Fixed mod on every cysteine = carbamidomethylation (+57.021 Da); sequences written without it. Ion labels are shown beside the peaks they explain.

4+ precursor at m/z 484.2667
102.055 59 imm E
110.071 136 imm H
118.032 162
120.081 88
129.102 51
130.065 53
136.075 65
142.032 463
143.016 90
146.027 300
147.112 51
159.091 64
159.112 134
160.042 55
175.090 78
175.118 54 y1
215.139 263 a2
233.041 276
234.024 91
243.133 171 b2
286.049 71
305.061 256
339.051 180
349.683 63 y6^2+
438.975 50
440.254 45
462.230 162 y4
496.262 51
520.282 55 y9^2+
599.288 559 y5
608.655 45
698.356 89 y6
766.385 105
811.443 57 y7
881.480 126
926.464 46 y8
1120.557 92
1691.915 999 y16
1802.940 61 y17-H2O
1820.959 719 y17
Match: LEAARPSAVLDLVHSAER (confidence 99%)
Modifications: none
Formula: C83H140N26O27
Mass error: -0.2 ppm
Bonds covered: 9 of 17
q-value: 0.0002
Protein: Cytoplasmic tRNA 2-thiolation protein 1 (CTU1, Q7Z7A3)
Observed mass: 1933.038 Da

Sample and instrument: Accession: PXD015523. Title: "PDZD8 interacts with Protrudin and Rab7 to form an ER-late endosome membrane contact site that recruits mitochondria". This one is from Homo sapiens. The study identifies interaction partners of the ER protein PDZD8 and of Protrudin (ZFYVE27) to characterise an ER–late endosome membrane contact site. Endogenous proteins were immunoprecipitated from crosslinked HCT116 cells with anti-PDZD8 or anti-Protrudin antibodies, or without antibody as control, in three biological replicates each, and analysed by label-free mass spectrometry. Proteins were proteolysed with trypsin. Acquisition instrument: Q Exactive Plus. Fragment peaks have been charge-reduced to 1+ wherever their charge could be determined.